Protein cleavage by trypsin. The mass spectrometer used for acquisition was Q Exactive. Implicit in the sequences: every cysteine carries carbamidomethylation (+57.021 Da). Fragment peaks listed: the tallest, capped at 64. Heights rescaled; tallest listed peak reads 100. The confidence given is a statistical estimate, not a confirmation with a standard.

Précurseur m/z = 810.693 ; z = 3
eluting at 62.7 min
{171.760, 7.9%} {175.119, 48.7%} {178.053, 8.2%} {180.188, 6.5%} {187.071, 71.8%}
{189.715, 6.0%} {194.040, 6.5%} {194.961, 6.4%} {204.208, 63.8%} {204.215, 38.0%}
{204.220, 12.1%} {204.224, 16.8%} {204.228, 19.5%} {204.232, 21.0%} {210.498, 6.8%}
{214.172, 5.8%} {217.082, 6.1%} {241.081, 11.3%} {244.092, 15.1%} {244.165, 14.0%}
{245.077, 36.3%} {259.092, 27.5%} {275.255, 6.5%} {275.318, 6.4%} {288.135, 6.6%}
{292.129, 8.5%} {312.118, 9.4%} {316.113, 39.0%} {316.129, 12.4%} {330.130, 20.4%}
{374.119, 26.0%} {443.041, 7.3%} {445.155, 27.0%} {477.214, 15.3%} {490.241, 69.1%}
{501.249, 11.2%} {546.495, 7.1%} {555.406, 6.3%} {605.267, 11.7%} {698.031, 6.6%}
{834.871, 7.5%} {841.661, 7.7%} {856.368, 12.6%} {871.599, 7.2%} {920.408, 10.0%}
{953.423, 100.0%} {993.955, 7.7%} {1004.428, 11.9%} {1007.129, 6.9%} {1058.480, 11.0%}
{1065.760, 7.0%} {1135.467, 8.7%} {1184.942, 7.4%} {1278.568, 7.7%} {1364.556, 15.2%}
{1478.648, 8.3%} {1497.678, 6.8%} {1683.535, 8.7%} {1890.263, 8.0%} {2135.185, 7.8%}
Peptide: ADEEAFVSDRDELPGGHDWER (confidence 99%)
PTMs: none
Chemical formula: C103H148N30O39
Calculated monoisotopic mass: 2429.0520 Da
Cleavages seen: 10 of 20
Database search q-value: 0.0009
Order not fixed by the main ion series: A1-D2, A5-V7, S8-E12, G15-H17, W19-E20
Identified fragments: 175.119 (y1) | 187.071 (b2) | 217.082 (internal-DE-CO) | 241.081 (internal-EE-H2O) | 245.077 (internal-DE) | 259.092 (internal-EE) | 288.135 (internal-WE-CO) | 312.118 (internal-EEA-H2O) | 316.113 (b3) | 316.129 (internal-WE) | 330.130 (internal-EEA) | 374.119 (internal-DEE) | 445.155 (b4) | 477.214 (y8 2+) | 490.241 (y3) | 605.267 (y4) | 834.871 (y14 2+) | 856.368 (y7) | 953.423 (y8) | 1364.556 (b12)